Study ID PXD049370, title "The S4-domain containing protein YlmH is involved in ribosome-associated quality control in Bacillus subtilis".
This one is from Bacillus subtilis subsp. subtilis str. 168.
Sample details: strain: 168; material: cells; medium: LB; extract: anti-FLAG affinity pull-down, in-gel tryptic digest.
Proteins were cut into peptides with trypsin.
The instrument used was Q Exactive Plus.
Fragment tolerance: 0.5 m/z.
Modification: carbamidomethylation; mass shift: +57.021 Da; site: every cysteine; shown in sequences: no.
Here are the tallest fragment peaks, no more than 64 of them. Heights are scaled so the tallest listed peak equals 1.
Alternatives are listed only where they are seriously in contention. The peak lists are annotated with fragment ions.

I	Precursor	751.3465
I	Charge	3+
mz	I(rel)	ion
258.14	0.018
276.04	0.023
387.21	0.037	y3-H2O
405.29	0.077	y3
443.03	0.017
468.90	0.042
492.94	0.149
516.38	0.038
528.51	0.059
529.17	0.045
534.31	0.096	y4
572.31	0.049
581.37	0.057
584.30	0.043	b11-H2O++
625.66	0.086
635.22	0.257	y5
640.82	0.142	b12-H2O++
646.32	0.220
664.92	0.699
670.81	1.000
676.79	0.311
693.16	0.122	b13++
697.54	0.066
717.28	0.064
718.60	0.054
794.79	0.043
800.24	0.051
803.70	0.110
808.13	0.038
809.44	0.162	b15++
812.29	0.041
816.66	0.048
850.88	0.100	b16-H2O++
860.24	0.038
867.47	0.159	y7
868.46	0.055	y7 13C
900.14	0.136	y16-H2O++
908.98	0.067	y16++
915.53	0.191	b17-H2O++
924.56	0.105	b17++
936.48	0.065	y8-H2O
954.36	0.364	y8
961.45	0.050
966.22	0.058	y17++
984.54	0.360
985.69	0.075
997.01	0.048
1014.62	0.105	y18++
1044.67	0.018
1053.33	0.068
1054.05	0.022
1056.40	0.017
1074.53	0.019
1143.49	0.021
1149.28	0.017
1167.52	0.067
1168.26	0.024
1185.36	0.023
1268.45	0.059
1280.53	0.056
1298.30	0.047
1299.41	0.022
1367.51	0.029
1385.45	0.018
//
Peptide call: (-17.03)-QIPNPTTSFESISMTTEEEK, probability 0.99
Mods: cyclisation to pyroglutamate on the N-terminus
Formula: C96H150N22O38S
Theoretical neutral mass: 2251.0202 Da
Precursor mass error: -1.1 ppm
Bond coverage: 8 of 19
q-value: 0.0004
Protein: Replication initiation factor RepA (repA, Q84BM6)
Position in protein: 250-269
Neutral mass: 2251.018 Da
Order not fixed by the main ion series: Q1-I2, P5-I12, M14-T15, E18-K20